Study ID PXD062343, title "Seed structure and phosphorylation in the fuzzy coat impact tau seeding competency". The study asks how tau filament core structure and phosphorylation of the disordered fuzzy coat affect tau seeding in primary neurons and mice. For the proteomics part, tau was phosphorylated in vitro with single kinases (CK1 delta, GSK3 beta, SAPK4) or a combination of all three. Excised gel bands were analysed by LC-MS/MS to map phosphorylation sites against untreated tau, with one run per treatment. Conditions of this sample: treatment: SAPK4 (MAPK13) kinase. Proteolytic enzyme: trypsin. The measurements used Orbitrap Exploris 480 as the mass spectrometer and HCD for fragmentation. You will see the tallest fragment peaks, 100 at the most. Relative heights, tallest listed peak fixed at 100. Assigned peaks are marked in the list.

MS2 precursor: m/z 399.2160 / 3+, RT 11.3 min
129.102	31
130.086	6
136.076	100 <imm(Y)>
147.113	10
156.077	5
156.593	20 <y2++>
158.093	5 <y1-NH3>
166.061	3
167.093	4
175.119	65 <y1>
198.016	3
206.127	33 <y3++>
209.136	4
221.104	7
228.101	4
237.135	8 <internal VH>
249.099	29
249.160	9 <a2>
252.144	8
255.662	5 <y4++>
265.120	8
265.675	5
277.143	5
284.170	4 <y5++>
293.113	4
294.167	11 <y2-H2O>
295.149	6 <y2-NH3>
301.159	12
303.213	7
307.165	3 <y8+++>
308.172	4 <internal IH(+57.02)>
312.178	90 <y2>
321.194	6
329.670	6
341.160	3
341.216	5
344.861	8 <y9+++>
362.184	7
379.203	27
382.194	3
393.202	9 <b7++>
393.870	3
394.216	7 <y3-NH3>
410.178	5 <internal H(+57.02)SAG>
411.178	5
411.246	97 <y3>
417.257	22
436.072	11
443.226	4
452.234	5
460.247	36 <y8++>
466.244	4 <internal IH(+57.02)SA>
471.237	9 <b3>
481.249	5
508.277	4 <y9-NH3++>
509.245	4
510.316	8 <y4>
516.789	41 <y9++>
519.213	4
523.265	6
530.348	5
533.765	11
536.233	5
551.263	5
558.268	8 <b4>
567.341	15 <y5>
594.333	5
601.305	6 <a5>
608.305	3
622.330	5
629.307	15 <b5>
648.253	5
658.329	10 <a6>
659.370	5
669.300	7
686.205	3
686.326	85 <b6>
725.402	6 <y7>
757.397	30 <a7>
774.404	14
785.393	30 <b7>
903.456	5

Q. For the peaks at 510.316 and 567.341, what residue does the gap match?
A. The gap is 57.025, which matches glycine (G), residue mass 57.021.

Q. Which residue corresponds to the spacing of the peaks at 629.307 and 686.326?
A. Subtraction gives 57.019, which matches the residue mass of glycine (G) (57.021).

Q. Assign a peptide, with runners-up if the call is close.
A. YIH(+57.02)SAGVVHR (prob. 0.90)